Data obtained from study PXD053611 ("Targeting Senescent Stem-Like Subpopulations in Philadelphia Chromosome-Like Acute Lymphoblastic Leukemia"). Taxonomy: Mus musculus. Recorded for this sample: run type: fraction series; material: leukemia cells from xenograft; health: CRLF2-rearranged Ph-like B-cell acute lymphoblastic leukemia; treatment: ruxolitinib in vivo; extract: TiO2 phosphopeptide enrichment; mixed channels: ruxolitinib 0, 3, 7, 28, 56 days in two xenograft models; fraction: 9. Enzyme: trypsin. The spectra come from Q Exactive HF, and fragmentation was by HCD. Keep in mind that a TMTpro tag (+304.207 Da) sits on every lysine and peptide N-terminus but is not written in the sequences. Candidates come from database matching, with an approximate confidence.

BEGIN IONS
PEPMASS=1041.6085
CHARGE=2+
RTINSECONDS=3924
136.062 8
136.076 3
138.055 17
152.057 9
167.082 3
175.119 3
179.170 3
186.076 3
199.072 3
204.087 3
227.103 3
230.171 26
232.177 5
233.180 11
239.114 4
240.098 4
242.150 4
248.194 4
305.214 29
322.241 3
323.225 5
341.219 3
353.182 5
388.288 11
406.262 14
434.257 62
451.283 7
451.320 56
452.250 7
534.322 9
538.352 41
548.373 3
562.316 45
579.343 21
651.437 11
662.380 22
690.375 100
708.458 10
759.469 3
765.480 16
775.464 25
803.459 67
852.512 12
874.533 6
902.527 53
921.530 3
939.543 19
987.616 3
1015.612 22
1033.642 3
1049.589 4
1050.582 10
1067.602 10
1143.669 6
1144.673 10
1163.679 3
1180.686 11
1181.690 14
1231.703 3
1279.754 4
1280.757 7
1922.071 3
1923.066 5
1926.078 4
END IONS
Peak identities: int QI = 242.15; tag ion = 305.21; int QIV = 341.22; a1 = 406.26; b1 = 434.26; y1 = 451.32; a2 = 534.32; y2 = 538.35; b2 = 562.32; y3 = 651.44; a3 = 662.38; b3 = 690.38; y4 = 708.46; y5 = 765.48; a4 = 775.46; b4 = 803.46; y6 = 852.51; a5 = 874.53; b5 = 902.53; y7-H2O = 921.53; y7 = 939.54; a6 = 987.62; b6 = 1015.61; y8-H2O = 1049.59; y8-NH3 = 1050.58; y8 = 1067.60; b7 = 1143.67; y9 = 1180.69; y9 13C = 1181.69; y10 = 1279.75
What it could be:
#1 EQQIVIQSSGGLSK | very high
Modifications: only the fixed ones | Intensity explained: 76% | Bonds covered: 13 of 13 | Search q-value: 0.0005 | Protein: Stress-70 protein, mitochondrial (Hspa9, P38647) | Species: Mus musculus | Observed mass: 2081.202 Da